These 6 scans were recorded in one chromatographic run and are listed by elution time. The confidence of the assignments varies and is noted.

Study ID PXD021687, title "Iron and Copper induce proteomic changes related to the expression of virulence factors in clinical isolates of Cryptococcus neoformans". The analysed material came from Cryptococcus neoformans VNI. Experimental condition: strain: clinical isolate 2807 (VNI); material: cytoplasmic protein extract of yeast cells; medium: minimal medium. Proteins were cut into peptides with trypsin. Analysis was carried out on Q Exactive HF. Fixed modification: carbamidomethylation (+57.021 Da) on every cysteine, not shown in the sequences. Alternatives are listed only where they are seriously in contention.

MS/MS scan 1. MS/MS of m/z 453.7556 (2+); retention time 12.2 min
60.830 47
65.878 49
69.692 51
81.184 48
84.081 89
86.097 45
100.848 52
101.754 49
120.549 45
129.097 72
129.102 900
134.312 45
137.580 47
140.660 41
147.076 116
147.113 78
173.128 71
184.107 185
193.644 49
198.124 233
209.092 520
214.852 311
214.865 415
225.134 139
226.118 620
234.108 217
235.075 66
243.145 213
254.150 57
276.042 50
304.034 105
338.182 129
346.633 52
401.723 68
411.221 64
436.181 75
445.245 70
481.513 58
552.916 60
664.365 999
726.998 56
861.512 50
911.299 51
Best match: unidentified

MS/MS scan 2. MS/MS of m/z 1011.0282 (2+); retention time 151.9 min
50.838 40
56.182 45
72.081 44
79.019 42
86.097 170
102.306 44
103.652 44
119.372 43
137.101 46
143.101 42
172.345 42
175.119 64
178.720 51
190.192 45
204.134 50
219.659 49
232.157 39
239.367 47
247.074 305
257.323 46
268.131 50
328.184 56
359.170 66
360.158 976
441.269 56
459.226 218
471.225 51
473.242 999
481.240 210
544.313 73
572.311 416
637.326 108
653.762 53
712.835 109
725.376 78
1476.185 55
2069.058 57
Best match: DMIIVPEMIGSVVGVYNGK
How sure: very likely, 90%
Bond coverage: 7 of 18
From protein: Small subunit ribosomal protein S15 (CNAG_06633, J9VNW6)
Peak assignments:
50.838 40 ?
56.182 45 ?
72.081 44 imm V
79.019 42 ?
86.097 170 imm L/I
102.306 44 ?
103.652 44 ?
119.372 43 ?
137.101 46 ?
143.101 42 ?
172.345 42 ?
175.119 64 ?
178.720 51 ?
190.192 45 ?
204.134 50 y2
219.659 49 ?
232.157 39 ?
239.367 47 ?
247.074 305 b2
257.323 46 ?
268.131 50 ?
328.184 56 ?
359.170 66 ?
360.158 976 b3
441.269 56 ?
459.226 218 ?
471.225 51 int. PEMI
473.242 999 b4
481.240 210 y4
544.313 73 a5
572.311 416 b5
637.326 108 y6
653.762 53 ?
712.835 109 ?
725.376 78 y14^2
1476.185 55 ?
2069.058 57 ?

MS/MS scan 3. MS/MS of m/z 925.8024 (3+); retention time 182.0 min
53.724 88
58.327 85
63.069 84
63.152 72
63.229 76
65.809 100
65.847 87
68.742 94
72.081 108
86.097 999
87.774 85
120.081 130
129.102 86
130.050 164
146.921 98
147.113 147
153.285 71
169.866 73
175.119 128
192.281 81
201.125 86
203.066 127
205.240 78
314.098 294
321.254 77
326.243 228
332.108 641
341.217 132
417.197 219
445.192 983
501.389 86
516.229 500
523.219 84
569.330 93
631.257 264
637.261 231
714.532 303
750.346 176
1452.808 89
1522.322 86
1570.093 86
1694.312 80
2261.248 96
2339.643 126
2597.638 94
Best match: [+42.0106]-SSDLADVGLIGLAVM[+15.9949]GQNLILNM[+15.9949]NDK
How sure: very likely, 90%
Bond coverage: 9 of 25
Peak assignments:
53.724 88 ?
58.327 85 ?
63.069 84 ?
63.152 72 ?
63.229 76 ?
65.809 100 ?
65.847 87 ?
68.742 94 ?
72.081 108 imm V
86.097 999 imm L/I
87.774 85 ?
120.081 130 ?
129.102 86 y1-H2O
130.050 164 b1
146.921 98 ?
147.113 147 y1
153.285 71 ?
169.866 73 ?
175.119 128 ?
192.281 81 ?
201.125 86 ?
203.066 127 int. SD
205.240 78 ?
314.098 294 b3-H2O
321.254 77 ?
326.243 228 ?
332.108 641 b3
341.217 132 int. NLI
417.197 219 a4
445.192 983 b4
501.389 86 ?
516.229 500 b5
523.219 84 y4
569.330 93 ?
631.257 264 b6
637.261 231 y5
714.532 303 ?
750.346 176 y6
1452.808 89 ?
1522.322 86 ?
1570.093 86 ?
1694.312 80 ?
2261.248 96 ?
2339.643 126 ?
2597.638 94 ?

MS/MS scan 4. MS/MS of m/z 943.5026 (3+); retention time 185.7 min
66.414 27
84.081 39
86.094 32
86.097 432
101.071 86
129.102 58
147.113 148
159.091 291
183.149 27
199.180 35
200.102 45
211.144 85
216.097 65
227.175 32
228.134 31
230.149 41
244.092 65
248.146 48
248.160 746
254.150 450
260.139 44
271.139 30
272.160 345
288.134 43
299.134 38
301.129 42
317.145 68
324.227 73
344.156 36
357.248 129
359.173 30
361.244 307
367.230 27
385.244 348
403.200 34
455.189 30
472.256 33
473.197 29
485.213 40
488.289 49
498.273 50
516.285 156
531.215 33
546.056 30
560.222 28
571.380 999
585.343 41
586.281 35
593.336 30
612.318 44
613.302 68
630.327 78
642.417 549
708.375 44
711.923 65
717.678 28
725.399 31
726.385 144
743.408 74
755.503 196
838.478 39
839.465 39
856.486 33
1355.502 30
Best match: GTIIMNLLSDAAQSQTWNEIAPLITK
How sure: very likely, 90%
Bond coverage: 11 of 25
From protein: Ketol-acid reductoisomerase, mitochondrial (CNAG_05725, J9VP67)
Peak assignments:
66.414 27 ?
84.081 39 imm K-NH3
86.094 32 ?
86.097 432 imm L/I
101.071 86 imm Q
129.102 58 y1-H2O
147.113 148 y1
159.091 291 imm W
183.149 27 int. PL-CO
199.180 35 int. II-CO
200.102 45 int. AQ
211.144 85 int. PL
216.097 65 int. QS
227.175 32 int. II
228.134 31 int. NL
230.149 41 y2-H2O
244.092 65 int. NE
248.146 48 ?
248.160 746 y2
254.150 450 b3-H2O
260.139 44 int. TW-CO
271.139 30 int. AAQ
272.160 345 b3
288.134 43 int. TW
299.134 38 int. SQT-H2O
301.129 42 int. WN
317.145 68 int. SQT
324.227 73 int. PLI
344.156 36 int. QSQ
357.248 129 a4
359.173 30 int. IMN
361.244 307 y3
367.230 27 b4-H2O
385.244 348 b4
403.200 34 ?
455.189 30 ?
472.256 33 int. IIMN
473.197 29 ?
485.213 40 ?
488.289 49 a5
498.273 50 b5-H2O
516.285 156 b5
531.215 33 int. TWNE
546.056 30 ?
560.222 28 ?
571.380 999 y5
585.343 41 ?
586.281 35 ?
593.336 30 ?
612.318 44 b6-H2O
613.302 68 b6-NH3
630.327 78 b6
642.417 549 y6
708.375 44 ?
711.923 65 ?
717.678 28 ?
725.399 31 b7-H2O
726.385 144 b7-NH3
743.408 74 b7
755.503 196 y7
838.478 39 b8-H2O
839.465 39 b8-NH3
856.486 33 ?
1355.502 30 ?

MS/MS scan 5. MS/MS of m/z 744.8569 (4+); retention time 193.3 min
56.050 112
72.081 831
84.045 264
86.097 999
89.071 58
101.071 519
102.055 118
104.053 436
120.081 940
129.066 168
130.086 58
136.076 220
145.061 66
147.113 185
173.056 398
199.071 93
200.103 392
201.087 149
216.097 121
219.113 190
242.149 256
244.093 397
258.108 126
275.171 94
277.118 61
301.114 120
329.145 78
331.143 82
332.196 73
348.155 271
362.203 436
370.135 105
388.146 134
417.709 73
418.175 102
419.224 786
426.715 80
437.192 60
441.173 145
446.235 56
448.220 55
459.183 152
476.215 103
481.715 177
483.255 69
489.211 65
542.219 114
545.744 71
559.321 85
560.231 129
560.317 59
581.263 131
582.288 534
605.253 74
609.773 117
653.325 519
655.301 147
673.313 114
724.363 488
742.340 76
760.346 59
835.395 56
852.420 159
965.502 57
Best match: DGAGSATLSMAQAGAEFAEFVLQAAYGSQK
How sure: near certain, 99%
Bond coverage: 17 of 29
From protein: malate dehydrogenase (CNAG_03266, J9VPV1)
Peak assignments:
56.050 112 ?
72.081 831 imm V
84.045 264 imm E-H2O
86.097 999 imm L/I
89.071 58 ?
101.071 519 imm Q
102.055 118 imm E
104.053 436 imm M
120.081 940 imm F
129.066 168 int. GA
130.086 58 y1-NH3
136.076 220 imm Y
145.061 66 a2
147.113 185 y1
173.056 398 b2
199.071 93 ?
200.103 392 int. AQ
201.087 149 int. AE
216.097 121 a3
219.113 190 int. FA
242.149 256 int. LQ
244.093 397 b3
258.108 126 int. GAE
275.171 94 y2
277.118 61 int. EF
301.114 120 b4
329.145 78 int. AGAE
331.143 82 int. MAQ
332.196 73 ?
348.155 271 int. AEF
362.203 436 y3
370.135 105 b5-H2O
388.146 134 b5
417.709 73 y8-H2O^2
418.175 102 int. SMAQ
419.224 786 y4
426.715 80 y8^2
437.192 60 ?
441.173 145 b6-H2O
446.235 56 ?
448.220 55 ?
459.183 152 b6
476.215 103 ?
481.715 177 ?
483.255 69 y9^2
489.211 65 ?
542.219 114 b7-H2O
545.744 71 ?
559.321 85 ?
560.231 129 b7
560.317 59 ?
581.263 131 ?
582.288 534 y5
605.253 74 ?
609.773 117 ?
653.325 519 y6
655.301 147 b8-H2O
673.313 114 b8
724.363 488 y7
742.340 76 b9-H2O
760.346 59 b9
835.395 56 y8-NH3
852.420 159 y8
965.502 57 y9

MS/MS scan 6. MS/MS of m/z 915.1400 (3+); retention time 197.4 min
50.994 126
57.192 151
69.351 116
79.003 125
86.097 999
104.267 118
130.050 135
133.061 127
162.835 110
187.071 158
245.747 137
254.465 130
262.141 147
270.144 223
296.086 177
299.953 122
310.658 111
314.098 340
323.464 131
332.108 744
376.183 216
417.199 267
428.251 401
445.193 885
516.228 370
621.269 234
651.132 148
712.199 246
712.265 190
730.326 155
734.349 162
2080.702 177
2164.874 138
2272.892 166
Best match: [+42.0106]-SSDLADVGLIGLAVMGQNLILNMNDK
How sure: very likely, 90%
Bond coverage: 9 of 25
Peak assignments:
50.994 126 ?
57.192 151 ?
69.351 116 ?
79.003 125 ?
86.097 999 imm L/I
104.267 118 ?
130.050 135 b1
133.061 127 ?
162.835 110 ?
187.071 158 int. AD
245.747 137 ?
254.465 130 ?
262.141 147 y2
270.144 223 ?
296.086 177 ?
299.953 122 ?
310.658 111 ?
314.098 340 b3-H2O
323.464 131 ?
332.108 744 b3
376.183 216 y3
417.199 267 a4
428.251 401 ?
445.193 885 b4
516.228 370 b5
621.269 234 y5
651.132 148 ?
712.199 246 ?
712.265 190 ?
730.326 155 b7
734.349 162 y6
2080.702 177 ?
2164.874 138 ?
2272.892 166 ?